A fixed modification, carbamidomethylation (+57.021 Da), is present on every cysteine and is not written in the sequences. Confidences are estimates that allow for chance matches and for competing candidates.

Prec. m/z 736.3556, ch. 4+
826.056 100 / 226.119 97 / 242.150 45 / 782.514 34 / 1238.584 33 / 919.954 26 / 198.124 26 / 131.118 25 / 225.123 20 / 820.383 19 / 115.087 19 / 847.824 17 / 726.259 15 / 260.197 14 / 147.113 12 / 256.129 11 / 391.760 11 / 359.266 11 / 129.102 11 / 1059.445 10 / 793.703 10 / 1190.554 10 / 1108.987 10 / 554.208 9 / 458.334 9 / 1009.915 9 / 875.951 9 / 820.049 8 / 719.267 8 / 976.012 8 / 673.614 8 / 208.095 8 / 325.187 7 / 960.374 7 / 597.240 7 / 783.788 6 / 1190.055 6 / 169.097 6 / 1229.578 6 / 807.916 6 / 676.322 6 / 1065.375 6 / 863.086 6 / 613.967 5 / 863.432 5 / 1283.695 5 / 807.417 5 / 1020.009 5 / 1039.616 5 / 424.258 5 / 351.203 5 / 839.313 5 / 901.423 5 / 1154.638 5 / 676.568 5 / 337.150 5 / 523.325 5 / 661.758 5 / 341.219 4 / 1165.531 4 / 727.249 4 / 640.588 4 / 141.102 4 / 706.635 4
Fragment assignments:
129.102 y1-18
147.113 y1
198.124 int. QP-28
225.123 b2-17
226.119 int. QP
242.150 b2
260.197 y2
325.187 int. PQV
359.266 y3
391.760 y7(2+)
424.258 int. PQVV
458.334 y4
523.325 int. PQVVV
554.208 int. PPDED
782.514 y7
793.703 y21(3+)
807.417 y14(2+)
807.916 y14(2+) iso1
826.056 y22(3+)
875.951 y15(2+)
1039.616 y9
1154.638 y10
1190.055 y21(2+)
1190.554 y21(2+) iso1
1229.578 y22-18(2+)
1238.584 y22(2+)
1283.695 y11
Top candidate: IQPQPPDEDGDHSDKEDEQPQVVVLK, probability 99%
Modifications: none; Chemical formula: C125H196N34O48; Intensity explained: 62%; Observed mass: 2941.393 Da; Residues the ladder does not order: I1-Q2, P3-Q4, P6-D11, S13-K15, E18-Q19, P20-V22

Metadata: The sample: run type: standard. The technique used to fragment the peptides was HCD. Origin: chemical peptide synthesis.